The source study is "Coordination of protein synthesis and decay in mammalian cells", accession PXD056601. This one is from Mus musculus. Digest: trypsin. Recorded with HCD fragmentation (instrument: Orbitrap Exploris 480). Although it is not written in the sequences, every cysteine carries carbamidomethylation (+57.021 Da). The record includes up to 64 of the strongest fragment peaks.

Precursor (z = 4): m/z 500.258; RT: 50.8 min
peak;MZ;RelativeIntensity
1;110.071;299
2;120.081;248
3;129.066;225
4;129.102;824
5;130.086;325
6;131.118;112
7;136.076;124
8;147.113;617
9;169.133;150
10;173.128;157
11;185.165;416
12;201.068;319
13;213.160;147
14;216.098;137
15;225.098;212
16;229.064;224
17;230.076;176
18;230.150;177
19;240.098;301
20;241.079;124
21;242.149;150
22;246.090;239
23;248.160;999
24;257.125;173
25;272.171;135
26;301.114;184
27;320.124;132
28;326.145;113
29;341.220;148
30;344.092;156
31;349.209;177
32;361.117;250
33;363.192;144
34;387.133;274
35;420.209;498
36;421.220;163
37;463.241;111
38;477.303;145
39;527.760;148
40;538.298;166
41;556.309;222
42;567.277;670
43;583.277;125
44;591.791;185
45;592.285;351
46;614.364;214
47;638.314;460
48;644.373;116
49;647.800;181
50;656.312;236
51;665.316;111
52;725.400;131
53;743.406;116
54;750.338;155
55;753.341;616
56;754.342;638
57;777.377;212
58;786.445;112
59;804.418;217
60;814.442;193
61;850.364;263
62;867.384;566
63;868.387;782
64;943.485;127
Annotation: 110.071 -> immonium H, 129.102 -> y1-H2O, 130.086 -> y1-NH3, 147.113 -> y1, 185.165 -> a2, 213.160 -> b2, 230.150 -> y2-H2O, 248.160 -> y2, 341.220 -> b3, 349.209 -> y3, 463.241 -> y8-H2O++, 477.303 -> y4, 527.760 -> y9-H2O++, 538.298 -> b5-H2O, 556.309 -> b5, 591.791 -> y10-H2O++, 592.285 -> y10-NH3++, 614.364 -> y5, 656.312 -> y11-H2O++, 665.316 -> y11++, 725.400 -> y6-H2O, 743.406 -> y6, 814.442 -> y7, 943.485 -> y8
Interpretation: VIQQSLEQEEAEHKTTK (99%)
Modified residues: none; Molecular formula: C84H140N24O32; Calculated mass: 1997.0065 Da; Explained intensity: 39%; Backbone bonds with an ion: 12 of 16; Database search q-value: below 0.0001; From protein: Rho-associated protein kinase 2 (Rock2, P70336); Protein's organism: Mus musculus; Observed mass: 1997.003 Da
Apparently also in the isolation window: MNDAFGDTK/2 at m/z 499.72, with 246.090 -> b2, 361.117 -> b3, 420.209 -> y4, 567.277 -> y5, 638.314 -> y6, 753.341 -> y7, 867.384 -> y8